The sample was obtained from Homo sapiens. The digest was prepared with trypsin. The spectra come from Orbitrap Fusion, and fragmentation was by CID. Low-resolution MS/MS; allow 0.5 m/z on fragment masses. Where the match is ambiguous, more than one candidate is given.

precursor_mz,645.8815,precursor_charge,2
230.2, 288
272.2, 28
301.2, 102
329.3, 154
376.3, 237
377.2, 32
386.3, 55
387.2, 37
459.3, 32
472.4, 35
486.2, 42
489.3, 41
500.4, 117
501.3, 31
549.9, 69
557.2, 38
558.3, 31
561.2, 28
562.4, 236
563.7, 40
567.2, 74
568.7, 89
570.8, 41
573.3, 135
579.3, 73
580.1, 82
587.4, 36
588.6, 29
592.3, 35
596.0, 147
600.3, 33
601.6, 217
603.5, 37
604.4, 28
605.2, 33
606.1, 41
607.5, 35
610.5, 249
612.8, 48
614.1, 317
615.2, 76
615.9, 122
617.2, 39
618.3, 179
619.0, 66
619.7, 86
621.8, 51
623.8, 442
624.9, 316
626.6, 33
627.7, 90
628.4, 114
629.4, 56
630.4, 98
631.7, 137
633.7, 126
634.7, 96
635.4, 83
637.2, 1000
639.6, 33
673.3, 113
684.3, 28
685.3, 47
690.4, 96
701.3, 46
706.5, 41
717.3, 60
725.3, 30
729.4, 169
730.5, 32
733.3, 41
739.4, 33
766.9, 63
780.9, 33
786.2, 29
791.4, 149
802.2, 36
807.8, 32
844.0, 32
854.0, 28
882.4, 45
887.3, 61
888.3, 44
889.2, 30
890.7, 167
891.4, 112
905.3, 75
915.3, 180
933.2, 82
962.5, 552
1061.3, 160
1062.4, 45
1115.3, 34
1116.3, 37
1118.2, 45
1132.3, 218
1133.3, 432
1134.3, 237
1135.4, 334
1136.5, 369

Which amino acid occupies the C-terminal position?
Lysine [K].

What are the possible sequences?
[TMT6plex]-VGNTQWK[TMT6plex]
P(correct): 99%

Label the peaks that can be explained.
301.2 = a1 | 329.3 = b1 | 376.3 = y1 | 377.2 = y1+i | 386.3 = b2 | 472.4 = a3 | 500.4 = b3 | 501.3 = b3+i | 562.4 = y2 | 637.2 = precursor-H2O²⁺ | 673.3 = y3-NH3 | 690.4 = y3 | 729.4 = b5 | 730.5 = b5+i | 791.4 = y4 | 915.3 = b6 | 962.5 = y6

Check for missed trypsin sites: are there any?
It has none.